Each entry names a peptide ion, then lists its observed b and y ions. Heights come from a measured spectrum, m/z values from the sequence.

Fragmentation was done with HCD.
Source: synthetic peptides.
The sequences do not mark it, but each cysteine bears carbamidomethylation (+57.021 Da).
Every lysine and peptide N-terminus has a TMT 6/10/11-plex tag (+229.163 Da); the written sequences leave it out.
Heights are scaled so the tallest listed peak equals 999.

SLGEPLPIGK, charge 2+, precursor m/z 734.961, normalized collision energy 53
1) 826.487=20 b6
2) 756.518=20 y5
3) 713.403=160 b5
4) 643.434=240 y4
5) 616.350=420 b4
6) 546.381=130 y3
7) 487.308=500 b3
8) 433.297=450 y2
9) 430.286=380 b2
10) 376.276=170 y1
11) 317.202=999 b1

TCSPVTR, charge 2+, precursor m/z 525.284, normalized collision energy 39
1) 875.449=280 b6
2) 774.402=599 b5
3) 719.350=230 y6
4) 675.333=70 b4
5) 578.281=959 b3
6) 559.320=160 y5
7) 491.249=200 b2
8) 472.288=120 y4
9) 331.218=200 b1
10) 276.167=80 y2
11) 175.119=999 y1

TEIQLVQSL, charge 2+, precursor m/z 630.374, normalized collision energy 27
1) 1041.614=220 b7
2) 913.556=939 b6
3) 814.487=999 b5
4) 701.403=679 b4
5) 573.345=150 b3
6) 460.260=50 b2
7) 446.261=50 y4
8) 347.193=330 y3
9) 219.134=390 y2
10) 132.102=140 y1